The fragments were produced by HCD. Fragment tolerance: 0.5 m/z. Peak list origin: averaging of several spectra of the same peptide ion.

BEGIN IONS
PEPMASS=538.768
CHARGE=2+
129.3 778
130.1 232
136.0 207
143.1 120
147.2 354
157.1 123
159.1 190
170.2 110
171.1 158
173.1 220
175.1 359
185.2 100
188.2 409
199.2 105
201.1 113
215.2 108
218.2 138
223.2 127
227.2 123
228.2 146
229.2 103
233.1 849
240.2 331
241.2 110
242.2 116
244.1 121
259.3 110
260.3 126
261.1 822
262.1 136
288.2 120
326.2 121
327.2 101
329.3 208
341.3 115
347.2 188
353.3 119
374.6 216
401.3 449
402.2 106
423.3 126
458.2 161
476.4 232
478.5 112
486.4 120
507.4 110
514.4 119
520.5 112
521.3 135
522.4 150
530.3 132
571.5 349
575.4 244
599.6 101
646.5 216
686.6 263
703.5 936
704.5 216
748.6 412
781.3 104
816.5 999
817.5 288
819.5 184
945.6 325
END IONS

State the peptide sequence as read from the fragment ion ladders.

The uncharged mass of the precursor at m/z 538.768 (2+) is 1075.521 Da.

y series, read from the C-terminus, starting from water plus a proton (19.018):
y1 147.2: +128.2 = K/Q
y2 218.2: +71.0 = A
y3 347.2: +129.0 = E
y4 476.4: +129.2 = E
y5 575.4: +99.0 = V
y6 646.5: +71.1 = A
y7 703.5: +57.0 = G
y8 816.5: +113.0 = L/I
y9 945.6: +129.1 = E
Last y -> MH+ (whole peptide): 130.9 = M

Matched to MELGAVEEAK, 1075.522 Da calc. Caveat: nothing in these steps tells L from I or K from Q.

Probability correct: 0.99
What each peak is: 147.2 is y1 | 218.2 is y2 | 347.2 is y3 | 476.4 is y4 | 575.4 is y5 | 646.5 is y6 | 703.5 is y7 | 816.5 is y8 | 945.6 is y9 | 261.1 is b2 | 129.3 is y1-H2O | 233.1 is a2 | 704.5 is y7 isotope | 817.5 is y8 isotope